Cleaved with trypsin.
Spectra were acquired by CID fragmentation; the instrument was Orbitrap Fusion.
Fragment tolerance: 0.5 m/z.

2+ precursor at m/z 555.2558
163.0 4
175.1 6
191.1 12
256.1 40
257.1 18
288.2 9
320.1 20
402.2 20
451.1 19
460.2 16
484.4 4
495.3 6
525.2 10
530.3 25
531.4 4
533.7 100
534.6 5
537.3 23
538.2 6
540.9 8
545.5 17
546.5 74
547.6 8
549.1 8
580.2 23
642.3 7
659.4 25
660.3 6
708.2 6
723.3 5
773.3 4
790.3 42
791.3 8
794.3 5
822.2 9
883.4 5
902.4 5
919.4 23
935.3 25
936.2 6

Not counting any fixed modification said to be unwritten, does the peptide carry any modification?
Yes, specifically carbamylation on the N-terminus.

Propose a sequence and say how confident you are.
{"[+43.0058]-FEMEQNLR": "90%"}

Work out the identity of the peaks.
163.0: a1, 175.1: y1, 191.1: b1, 288.2: y2, 320.1: b2, 402.2: y3, 451.1: b3, 460.2: y7^2, 530.3: y4, 531.4: y4 iso1, 546.5: precursor-18^2, 580.2: b4, 642.3: y5-17, 659.4: y5, 660.3: y5 iso1, 708.2: b5, 773.3: y6-17, 790.3: y6, 791.3: y6 iso1, 794.3: a6, 822.2: b6, 902.4: y7-17, 919.4: y7, 935.3: b7, 936.2: b7 iso1

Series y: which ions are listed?
y1, y2, y3, y4, y5, y6 and y7.